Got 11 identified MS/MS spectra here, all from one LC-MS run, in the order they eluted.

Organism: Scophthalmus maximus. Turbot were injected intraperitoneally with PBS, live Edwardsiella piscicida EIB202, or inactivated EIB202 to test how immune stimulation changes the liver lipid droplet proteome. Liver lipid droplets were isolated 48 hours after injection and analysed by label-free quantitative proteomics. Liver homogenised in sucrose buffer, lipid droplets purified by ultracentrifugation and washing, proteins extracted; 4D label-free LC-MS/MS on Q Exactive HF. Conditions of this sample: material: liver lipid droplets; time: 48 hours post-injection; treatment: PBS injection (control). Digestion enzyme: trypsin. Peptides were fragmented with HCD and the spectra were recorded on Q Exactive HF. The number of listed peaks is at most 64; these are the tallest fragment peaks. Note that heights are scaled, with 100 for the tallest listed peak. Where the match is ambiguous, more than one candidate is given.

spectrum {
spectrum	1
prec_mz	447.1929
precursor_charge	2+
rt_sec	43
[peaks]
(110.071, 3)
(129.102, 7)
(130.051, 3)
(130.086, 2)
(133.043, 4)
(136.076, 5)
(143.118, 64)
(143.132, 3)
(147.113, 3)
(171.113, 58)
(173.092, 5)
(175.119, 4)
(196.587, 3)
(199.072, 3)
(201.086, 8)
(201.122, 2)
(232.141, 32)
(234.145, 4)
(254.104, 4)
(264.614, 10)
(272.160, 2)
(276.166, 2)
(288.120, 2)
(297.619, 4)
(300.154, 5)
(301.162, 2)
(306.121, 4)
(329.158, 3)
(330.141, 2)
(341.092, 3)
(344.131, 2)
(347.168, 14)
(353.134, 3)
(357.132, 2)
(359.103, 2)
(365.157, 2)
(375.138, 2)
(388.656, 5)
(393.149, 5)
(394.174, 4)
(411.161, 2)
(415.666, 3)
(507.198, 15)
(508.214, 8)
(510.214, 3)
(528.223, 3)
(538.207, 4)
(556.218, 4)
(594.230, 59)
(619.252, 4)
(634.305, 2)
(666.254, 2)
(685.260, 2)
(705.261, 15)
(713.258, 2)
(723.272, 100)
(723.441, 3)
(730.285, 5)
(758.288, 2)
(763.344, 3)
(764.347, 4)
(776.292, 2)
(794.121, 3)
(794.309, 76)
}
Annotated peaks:
y1 175.12
y2 232.14
y3 347.17
y4 507.20
y4++ 254.10
y5 594.23
y5++ 297.62
y6 723.27
y7 794.31
b2 171.11
b3 300.15
y3-H2O 329.16
y3-NH3 330.14
y6-H2O 705.26
y6-H2O++ 353.13
y7-H2O 776.29
y7-H2O++ 388.66
a2 143.12
a3 272.16
int. AE-CO 173.09
int. AE 201.09
int. AES 288.12
C(cam) immonium 133.04
ID: VAESC[Carbamidomethyl]N[Deamidated]GR
Reliability: confident, 99%
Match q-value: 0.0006
Observed mass: 892.371 Da
Residues the ladder does not order: none

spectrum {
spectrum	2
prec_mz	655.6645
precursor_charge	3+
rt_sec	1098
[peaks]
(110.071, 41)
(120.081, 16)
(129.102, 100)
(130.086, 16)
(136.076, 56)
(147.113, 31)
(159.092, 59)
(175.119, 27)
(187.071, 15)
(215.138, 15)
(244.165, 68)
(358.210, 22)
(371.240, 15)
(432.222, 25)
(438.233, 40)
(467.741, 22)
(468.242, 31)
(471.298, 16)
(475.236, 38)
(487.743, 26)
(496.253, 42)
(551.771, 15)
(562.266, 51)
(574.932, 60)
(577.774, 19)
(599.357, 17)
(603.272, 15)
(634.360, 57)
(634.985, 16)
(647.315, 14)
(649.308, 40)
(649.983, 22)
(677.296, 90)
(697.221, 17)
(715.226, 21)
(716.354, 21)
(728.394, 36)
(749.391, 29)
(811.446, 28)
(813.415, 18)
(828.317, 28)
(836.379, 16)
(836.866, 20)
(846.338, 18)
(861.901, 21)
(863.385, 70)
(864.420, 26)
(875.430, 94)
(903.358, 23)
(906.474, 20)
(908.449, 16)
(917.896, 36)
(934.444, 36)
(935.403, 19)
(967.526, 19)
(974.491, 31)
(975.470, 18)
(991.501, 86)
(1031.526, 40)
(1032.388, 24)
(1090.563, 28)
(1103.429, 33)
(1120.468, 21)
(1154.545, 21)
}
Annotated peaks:
y1 147.11
y2 244.17
y3 358.21
y4 471.30
y5 599.36
y6 728.39
y7 875.43
y8 974.49
y8++ 487.74
y9 1031.53
y10++ 551.77
b6 634.36
b7 749.39
b8++ 432.22
b9++ 467.74
b10 991.50
b10++ 496.25
b11 1090.56
y1-H2O 129.10
y1-NH3 130.09
y9-CH4SO 967.53
precursor-NH3+++ 649.98
ID: RPPSPVN[Deamidated]NAGVM[Oxidation]EQLNPK
Reliability: fairly confident, 95%
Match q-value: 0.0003
Observed mass: 1963.972 Da
Residues the ladder does not order: R1-V6

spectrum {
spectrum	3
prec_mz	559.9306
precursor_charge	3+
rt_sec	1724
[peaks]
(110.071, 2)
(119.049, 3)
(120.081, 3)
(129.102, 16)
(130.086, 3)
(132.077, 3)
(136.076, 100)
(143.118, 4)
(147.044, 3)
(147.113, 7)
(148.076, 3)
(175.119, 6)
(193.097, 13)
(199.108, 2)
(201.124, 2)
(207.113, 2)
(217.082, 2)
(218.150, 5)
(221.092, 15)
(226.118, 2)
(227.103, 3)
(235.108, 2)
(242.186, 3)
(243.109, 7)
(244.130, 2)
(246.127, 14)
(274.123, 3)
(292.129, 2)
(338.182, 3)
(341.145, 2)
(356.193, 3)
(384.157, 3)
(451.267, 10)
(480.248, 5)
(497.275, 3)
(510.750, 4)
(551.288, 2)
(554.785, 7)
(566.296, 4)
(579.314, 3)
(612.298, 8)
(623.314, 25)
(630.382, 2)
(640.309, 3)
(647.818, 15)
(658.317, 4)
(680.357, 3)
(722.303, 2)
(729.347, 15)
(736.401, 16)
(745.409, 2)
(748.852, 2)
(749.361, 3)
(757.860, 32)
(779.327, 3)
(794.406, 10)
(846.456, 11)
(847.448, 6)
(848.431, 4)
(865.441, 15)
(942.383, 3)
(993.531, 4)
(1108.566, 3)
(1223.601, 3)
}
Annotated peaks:
y1 175.12
y2 338.18
y3 451.27
y4 566.30
y5 623.31
y6 736.40
y7 865.44
y8 993.53
y8++ 497.28
y9 1108.57
y9++ 554.79
y10 1223.60
y10++ 612.30
y11++ 647.82
y12++ 729.35
y13++ 757.86
b2 221.09
b3 384.16
b8 942.38
y13-H2O++ 748.85
a2 193.10
int. YA-CO 207.11
int. YA 235.11
int. DK 244.13
int. GYA 292.13
Y immonium 136.08
y13-H2O++ isotope 749.36
ID: YGYAN[Deamidated]DKEIGDLYR
Reliability: confident, 99%
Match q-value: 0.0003
Observed mass: 1676.770 Da
Residues the ladder does not order: none

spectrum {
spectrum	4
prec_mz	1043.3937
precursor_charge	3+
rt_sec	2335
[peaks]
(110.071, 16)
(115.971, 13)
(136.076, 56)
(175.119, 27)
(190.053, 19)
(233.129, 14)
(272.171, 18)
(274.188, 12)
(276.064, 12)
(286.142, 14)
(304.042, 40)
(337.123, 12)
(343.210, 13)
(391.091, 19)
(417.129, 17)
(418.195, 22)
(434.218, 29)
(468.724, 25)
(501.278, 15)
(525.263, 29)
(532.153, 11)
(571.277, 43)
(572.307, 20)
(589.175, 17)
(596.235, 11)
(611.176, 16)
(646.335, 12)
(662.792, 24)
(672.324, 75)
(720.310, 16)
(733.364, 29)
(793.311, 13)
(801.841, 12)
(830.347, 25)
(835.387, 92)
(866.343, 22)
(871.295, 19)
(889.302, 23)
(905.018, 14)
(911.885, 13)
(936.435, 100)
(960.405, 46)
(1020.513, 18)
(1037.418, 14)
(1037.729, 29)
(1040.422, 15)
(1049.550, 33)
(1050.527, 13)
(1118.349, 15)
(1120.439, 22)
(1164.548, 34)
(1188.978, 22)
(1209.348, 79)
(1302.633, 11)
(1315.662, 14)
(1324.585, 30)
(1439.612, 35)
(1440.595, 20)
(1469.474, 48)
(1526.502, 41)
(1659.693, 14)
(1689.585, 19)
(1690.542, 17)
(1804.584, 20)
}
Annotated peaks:
y1 175.12
y2 274.19
y3 434.22
y4 571.28
y4++ 286.14
y5 672.32
y6 835.39
y6++ 418.20
y7 936.44
y7++ 468.72
y8++ 525.26
y9 1164.55
y10 1324.59
y10++ 662.79
y11 1439.61
y11++ 720.31
y12++ 801.84
y13 1659.69
y13++ 830.35
y14++ 911.89
y15++ 960.41
y16++ 1040.42
y17++ 1120.44
y18++ 1188.98
b2 304.04
b3 417.13
b4 532.15
b5 589.18
b7 889.30
b9 1209.35
b11 1469.47
b12 1526.50
b13 1689.59
b14 1804.58
b7-H2O 871.30
precursor-NH3+++ 1037.73
int. DC[Carbamidomethyl] 276.06
int. DC[Carbamidomethyl]D 391.09
int. PYGYD 596.24
H immonium 110.07
Y immonium 136.08
ID: C[Pyro-carbamidomethyl]C[Carbamidomethyl]LDGYHC[Carbamidomethyl]C[Carbamidomethyl]PYGYDC[Carbamidomethyl]DLTYTHC[Carbamidomethyl]VR
Reliability: fairly confident, 90%
Observed mass: 3127.159 Da
Residues the ladder does not order: C1-C2

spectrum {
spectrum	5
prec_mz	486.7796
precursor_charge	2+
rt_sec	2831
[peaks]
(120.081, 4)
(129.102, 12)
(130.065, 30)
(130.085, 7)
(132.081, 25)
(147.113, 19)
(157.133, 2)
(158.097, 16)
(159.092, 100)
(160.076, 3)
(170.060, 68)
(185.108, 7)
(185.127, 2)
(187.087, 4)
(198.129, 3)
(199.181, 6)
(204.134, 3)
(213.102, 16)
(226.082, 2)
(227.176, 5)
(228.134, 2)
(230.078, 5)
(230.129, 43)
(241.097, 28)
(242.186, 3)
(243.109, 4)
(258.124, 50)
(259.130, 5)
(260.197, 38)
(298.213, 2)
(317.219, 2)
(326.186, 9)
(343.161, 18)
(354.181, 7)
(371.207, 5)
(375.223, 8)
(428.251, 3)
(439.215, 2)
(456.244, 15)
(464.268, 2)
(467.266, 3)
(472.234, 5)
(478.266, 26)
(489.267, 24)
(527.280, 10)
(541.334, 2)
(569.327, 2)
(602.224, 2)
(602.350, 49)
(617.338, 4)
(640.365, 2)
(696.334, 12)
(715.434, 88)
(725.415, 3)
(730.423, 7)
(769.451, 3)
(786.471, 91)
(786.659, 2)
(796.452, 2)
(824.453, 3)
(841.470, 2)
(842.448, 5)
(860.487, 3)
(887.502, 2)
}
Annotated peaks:
y1 147.11
y2 260.20
y3 375.22
y4 489.27
y5 602.35
y6 715.43
y7 786.47
b2 258.12
b3 371.21
y1-H2O 129.10
y1-NH3 130.09
y2-H2O 242.19
y7-NH3 769.45
b6-NH3 696.33
a2 230.13
precursor-NH3++ 478.27
int. AI-CO 157.13
int. AI 185.13
int. II-CO 199.18
int. II 227.18
int. IN 228.13
int. ND 230.08
int. AII 298.21
int. IND 343.16
int. IIND 456.24
W immonium 159.09
ID: WAIINDLK
Reliability: confident, 99%
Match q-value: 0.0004
Observed mass: 971.545 Da
Residues the ladder does not order: none

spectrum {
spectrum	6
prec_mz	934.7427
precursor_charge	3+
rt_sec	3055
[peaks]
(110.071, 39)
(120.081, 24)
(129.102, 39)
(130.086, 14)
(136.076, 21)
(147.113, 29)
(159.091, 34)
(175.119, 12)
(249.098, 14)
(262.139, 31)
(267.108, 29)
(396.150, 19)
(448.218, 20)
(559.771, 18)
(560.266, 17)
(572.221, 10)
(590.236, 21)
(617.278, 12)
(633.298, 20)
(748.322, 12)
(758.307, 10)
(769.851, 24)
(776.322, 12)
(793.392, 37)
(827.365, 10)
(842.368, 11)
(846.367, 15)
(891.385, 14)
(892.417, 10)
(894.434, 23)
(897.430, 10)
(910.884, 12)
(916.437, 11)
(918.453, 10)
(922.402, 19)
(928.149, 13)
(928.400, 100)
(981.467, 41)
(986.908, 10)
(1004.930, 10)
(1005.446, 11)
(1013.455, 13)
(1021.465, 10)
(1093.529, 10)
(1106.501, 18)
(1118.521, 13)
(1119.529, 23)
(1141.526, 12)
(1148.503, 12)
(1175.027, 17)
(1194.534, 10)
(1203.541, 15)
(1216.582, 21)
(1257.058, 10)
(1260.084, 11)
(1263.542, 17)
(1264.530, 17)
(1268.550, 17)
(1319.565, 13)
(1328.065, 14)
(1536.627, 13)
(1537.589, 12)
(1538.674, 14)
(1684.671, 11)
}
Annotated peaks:
y1 147.11
y2 262.14
y3 448.22
y6 793.39
y7 894.43
y8 981.47
y9 1118.52
y9++ 559.77
y10++ 633.30
y13 1538.67
y13++ 769.85
y14++ 827.37
y17++ 1013.46
y18++ 1106.50
y19++ 1175.03
y20++ 1203.54
b2 267.11
b3 396.15
b5 590.24
b6 776.32
b9 1148.50
b10 1263.54
b13 1536.63
b15++ 910.88
b17++ 1004.93
b22++ 1328.07
y1-H2O 129.10
y1-NH3 130.09
y20-H2O++ 1194.53
b2-H2O 249.10
b5-H2O 572.22
b6-H2O 758.31
a6 748.32
precursor-H2O+++ 928.40
H immonium 110.07
F immonium 120.08
W immonium 159.09
y9 isotope 1119.53
ID: EHEGHWSWVDGTDFHSTPTFWDK via the M+1 peak
Reliability: confident, 99%
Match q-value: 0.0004
Observed mass: 2801.206 Da (M+1 peak)
Residues the ladder does not order: E1-H2, S7-V9, G11-D13, P18-F20

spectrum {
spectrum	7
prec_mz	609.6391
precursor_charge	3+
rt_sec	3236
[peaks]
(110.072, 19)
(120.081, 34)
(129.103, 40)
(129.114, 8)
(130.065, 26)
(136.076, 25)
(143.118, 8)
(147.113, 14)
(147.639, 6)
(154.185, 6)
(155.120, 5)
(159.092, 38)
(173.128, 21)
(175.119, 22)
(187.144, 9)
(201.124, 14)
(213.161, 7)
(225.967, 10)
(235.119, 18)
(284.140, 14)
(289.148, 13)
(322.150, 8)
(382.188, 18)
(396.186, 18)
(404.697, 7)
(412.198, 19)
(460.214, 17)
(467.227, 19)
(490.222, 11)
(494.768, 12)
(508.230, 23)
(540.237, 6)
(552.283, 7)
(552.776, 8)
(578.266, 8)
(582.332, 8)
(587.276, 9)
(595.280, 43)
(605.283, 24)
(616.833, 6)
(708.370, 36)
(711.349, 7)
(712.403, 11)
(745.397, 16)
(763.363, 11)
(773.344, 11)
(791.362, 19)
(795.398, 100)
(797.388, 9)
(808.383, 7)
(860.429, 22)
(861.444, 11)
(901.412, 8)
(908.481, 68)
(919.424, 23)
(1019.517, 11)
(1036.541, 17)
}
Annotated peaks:
y1 175.12
y3 467.23
y4 595.28
y5 708.37
y6 795.40
y7 908.48
y8 1036.54
b2 235.12
b3 322.15
b4 508.23
b5 605.28
b6 791.36
b6++ 396.19
b7 919.42
b7++ 460.21
y8-NH3 1019.52
b4-H2O 490.22
b5-H2O 587.28
b6-H2O 773.34
b7-H2O 901.41
a6 763.36
int. IS-CO 173.13
int. IS 201.12
int. WP 284.14
int. PWQ 412.20
H immonium 110.07
R immonium 129.11
Y immonium 136.08
W immonium 159.09
ID: PHSWPWQISLQYER
Reliability: confident, 99%
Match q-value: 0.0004
Observed mass: 1825.895 Da
Residues the ladder does not order: P1-H2, Y12-E13

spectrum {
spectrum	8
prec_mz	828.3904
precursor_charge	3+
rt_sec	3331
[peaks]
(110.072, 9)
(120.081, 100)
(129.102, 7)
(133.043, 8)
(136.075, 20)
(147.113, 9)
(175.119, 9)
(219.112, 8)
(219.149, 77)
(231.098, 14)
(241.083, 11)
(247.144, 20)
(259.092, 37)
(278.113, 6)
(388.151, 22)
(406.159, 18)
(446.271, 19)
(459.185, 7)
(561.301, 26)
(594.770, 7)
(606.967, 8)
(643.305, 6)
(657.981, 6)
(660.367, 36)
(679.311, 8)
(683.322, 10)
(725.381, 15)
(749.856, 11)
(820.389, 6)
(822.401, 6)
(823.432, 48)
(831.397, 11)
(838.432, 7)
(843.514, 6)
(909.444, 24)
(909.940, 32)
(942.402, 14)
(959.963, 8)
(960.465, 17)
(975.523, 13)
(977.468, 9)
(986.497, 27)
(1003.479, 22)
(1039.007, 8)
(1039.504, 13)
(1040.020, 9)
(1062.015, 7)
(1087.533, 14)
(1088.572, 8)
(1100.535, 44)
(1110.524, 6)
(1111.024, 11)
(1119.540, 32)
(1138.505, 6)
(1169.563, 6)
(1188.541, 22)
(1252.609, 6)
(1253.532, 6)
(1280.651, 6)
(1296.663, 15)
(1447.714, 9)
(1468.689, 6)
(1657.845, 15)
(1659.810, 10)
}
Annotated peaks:
y1 147.11
y7 725.38
y9 975.52
y13 1447.71
y15 1657.85
y16++ 909.44
y17++ 959.96
y18++ 1003.48
y19++ 1039.01
b2 259.09
b3 406.16
y1-H2O 129.10
b2-H2O 241.08
b3-H2O 388.15
b4-H2O 459.19
a2 231.10
int. PIDDEI 683.32
H immonium 110.07
F immonium 120.08
C(cam) immonium 133.04
Y immonium 136.08
y16++ isotope 909.94
y17++ isotope 960.47
y19++ isotope 1039.50
ID: EEFASTC[Carbamidomethyl]PIDDEIHIAYSSVAK via the M+1 peak
Reliability: fairly confident, 90%
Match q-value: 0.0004
Observed mass: 2482.149 Da (M+1 peak)
Residues the ladder does not order: P8-I9, D10-I13, H14-I15, A16-A21

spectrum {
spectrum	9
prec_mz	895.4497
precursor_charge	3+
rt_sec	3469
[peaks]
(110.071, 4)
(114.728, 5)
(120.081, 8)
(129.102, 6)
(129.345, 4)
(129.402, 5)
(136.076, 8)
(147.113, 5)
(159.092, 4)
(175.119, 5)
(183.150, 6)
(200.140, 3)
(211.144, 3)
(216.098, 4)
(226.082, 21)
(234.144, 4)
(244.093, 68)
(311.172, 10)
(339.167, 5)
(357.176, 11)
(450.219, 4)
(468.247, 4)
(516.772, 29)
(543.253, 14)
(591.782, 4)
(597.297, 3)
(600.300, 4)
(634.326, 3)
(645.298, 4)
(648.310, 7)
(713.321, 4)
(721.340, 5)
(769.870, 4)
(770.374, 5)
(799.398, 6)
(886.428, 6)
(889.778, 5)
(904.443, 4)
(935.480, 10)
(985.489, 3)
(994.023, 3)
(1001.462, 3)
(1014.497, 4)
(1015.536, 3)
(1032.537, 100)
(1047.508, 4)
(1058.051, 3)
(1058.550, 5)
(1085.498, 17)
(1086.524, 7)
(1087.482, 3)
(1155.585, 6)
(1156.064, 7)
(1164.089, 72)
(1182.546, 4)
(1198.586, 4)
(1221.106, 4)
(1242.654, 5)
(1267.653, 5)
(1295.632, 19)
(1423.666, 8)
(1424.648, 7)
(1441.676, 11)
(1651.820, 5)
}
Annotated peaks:
y1 147.11
y2 234.14
y4 450.22
y5 597.30
y8 935.48
y8++ 468.25
y9 1032.54
y9++ 516.77
y11 1242.65
y19++ 1058.05
y21++ 1164.09
b2 244.09
b3 357.18
b8 1001.46
b13 1441.68
b13++ 721.34
b14++ 769.87
b15 1651.82
y1-H2O 129.10
y21-NH3++ 1155.59
b2-H2O 226.08
b3-H2O 339.17
b13-H2O 1423.67
b13-NH3 1424.65
a2 216.10
int. IP-CO 183.15
int. IP 211.14
int. PDEFR 645.30
F immonium 120.08
b14++ isotope 770.37
y19++ isotope 1058.55
ID: ENIPDEFRPATGNPLPPQIFSESK via the M+1 peak
Reliability: confident, 99%
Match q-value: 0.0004
Observed mass: 2683.327 Da (M+1 peak)
Residues the ladder does not order: E1-N2, P4-D5, E6-R8, P9-N13, P17-I19, S21-E22

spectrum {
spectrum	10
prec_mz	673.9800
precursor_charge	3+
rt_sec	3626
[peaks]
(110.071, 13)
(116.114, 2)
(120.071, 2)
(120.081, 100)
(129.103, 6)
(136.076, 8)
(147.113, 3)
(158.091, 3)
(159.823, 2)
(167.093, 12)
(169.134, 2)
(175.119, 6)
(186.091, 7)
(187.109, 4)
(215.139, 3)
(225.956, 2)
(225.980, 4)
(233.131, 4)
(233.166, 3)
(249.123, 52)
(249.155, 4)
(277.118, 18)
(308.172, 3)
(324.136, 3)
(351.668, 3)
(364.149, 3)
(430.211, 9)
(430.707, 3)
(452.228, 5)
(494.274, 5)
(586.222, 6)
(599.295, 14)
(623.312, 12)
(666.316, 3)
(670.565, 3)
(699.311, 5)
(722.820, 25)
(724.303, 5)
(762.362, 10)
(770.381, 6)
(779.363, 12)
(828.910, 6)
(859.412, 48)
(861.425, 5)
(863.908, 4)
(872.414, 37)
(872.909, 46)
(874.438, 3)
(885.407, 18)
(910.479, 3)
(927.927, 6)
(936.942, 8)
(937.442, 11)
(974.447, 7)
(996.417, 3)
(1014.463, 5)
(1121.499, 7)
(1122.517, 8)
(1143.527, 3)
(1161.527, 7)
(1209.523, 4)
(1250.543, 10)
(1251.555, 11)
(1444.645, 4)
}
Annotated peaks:
y1 175.12
y3 452.23
y4 599.30
y5 762.36
y6 859.41
y6++ 430.21
y7 974.45
y8 1121.50
y9 1250.54
y10 1444.65
y10++ 722.82
y11++ 779.36
y12++ 828.91
y13++ 872.41
y14++ 936.94
b2 277.12
b3 364.15
b6 770.38
b9 1161.53
y1-NH3 158.09
y13-NH3++ 863.91
y14-H2O++ 927.93
b9-H2O 1143.53
a2 249.12
int. SV 187.11
int. IH[Carbamidomethyl] 308.17
int. SVIH[Carbamidomethyl] 494.27
H immonium 110.07
F immonium 120.08
Y immonium 136.08
y13++ isotope 872.91
y14++ isotope 937.44
y9 isotope 1251.56
ID: FESVIH[Carbamidomethyl]EFDPYFNYR
Reliability: fairly confident, 90%
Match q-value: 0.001
Observed mass: 2018.918 Da
Residues the ladder does not order: N13-Y14

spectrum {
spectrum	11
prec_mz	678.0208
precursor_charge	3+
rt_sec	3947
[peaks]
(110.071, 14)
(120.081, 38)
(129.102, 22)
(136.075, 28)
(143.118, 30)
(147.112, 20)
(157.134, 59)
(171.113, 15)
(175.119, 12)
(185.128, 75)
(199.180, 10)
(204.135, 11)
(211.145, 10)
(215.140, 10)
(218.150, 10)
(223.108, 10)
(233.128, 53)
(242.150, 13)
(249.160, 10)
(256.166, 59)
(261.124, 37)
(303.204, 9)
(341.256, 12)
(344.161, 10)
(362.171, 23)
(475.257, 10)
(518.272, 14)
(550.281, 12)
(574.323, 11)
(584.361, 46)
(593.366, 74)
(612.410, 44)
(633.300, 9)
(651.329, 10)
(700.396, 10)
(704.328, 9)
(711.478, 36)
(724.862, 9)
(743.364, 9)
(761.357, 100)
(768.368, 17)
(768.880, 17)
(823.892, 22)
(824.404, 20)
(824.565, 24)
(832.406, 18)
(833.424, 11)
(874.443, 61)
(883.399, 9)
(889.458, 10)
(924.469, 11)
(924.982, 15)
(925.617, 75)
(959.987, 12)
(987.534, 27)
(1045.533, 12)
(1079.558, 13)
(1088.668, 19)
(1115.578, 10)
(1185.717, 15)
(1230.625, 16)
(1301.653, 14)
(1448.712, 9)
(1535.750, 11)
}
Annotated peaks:
y1 147.11
y2 218.15
y4 518.27
y5 633.30
y7 761.36
y8 874.44
y9 987.53
y10 1115.58
y12 1301.65
y12++ 651.33
y13 1448.71
y13++ 724.86
y14 1535.75
y15++ 832.41
y17++ 924.47
y18++ 959.99
b2 185.13
b3 256.17
b10 1045.53
y1-H2O 129.10
y6-NH3++ 344.16
y15-NH3++ 823.89
a2 157.13
int. IG-CO 143.12
int. IG 171.11
int. LQ 242.15
H immonium 110.07
F immonium 120.08
Y immonium 136.08
ID: IAALQSFADQLIGADHYAK
Reliability: confident, 99%
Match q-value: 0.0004
Observed mass: 2031.041 Da
Residues the ladder does not order: A8-D9, G13-A14, H16-Y17